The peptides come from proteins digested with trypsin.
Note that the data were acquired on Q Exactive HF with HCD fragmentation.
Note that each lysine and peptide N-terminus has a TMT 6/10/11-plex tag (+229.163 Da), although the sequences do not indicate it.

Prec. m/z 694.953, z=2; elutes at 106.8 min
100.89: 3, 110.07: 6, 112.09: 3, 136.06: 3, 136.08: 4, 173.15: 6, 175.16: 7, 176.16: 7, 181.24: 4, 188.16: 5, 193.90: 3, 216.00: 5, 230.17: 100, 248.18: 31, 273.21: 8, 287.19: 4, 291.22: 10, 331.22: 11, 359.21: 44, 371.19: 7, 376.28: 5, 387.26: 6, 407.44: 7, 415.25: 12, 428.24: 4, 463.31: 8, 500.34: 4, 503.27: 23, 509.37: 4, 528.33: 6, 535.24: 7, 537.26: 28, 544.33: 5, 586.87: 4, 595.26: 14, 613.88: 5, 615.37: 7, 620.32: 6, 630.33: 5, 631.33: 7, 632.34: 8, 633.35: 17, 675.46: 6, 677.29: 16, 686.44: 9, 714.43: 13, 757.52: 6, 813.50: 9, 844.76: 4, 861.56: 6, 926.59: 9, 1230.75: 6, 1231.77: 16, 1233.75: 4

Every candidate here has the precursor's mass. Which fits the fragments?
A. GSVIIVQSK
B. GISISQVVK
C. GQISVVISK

GQISVVISK, labeled C. Tally of matched b and y ions: 4 for A, 2 for B and 11 for C.

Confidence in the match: 0.99
Annotated peaks:
* 230.17 = cleaved tag
* 714.43 = b5
* 415.25 = b2
* 686.44 = precursor-17^2+
* 926.59 = b7
* 813.50 = b6
* 463.31 = y2
* 615.37 = b4
* 675.46 = y4
* 861.56 = y6
* 528.33 = b3
* 387.26 = a2
* 376.28 = y1
* 500.34 = a3
* 287.19 = b1